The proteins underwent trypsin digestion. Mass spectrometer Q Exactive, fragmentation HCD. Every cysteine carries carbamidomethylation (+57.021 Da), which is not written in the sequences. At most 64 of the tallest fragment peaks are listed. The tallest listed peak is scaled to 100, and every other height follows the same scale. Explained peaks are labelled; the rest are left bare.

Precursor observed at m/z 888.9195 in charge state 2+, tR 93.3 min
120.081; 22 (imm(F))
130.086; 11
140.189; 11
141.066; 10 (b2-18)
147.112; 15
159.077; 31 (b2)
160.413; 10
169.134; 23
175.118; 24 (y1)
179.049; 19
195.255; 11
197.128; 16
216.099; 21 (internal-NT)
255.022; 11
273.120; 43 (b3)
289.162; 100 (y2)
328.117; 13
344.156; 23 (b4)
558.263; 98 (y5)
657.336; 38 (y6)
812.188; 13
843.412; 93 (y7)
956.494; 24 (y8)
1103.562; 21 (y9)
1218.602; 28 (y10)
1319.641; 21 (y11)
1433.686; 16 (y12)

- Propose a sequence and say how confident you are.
  TGNANTDFIWVGPDNR 0.99

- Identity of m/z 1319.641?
  The identity of the m/z 1319.641 peak is y11: the last 11 residues (TDFIWVGPDNR), charge 1+.

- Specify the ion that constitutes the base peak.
  The ion at m/z 289.162 is y2, corresponding to the last 2 residues (NR), charge 1+.

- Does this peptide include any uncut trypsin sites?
  There are none.

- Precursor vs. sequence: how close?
  The calculated m/z is 888.9186, so the error is +1.0 ppm.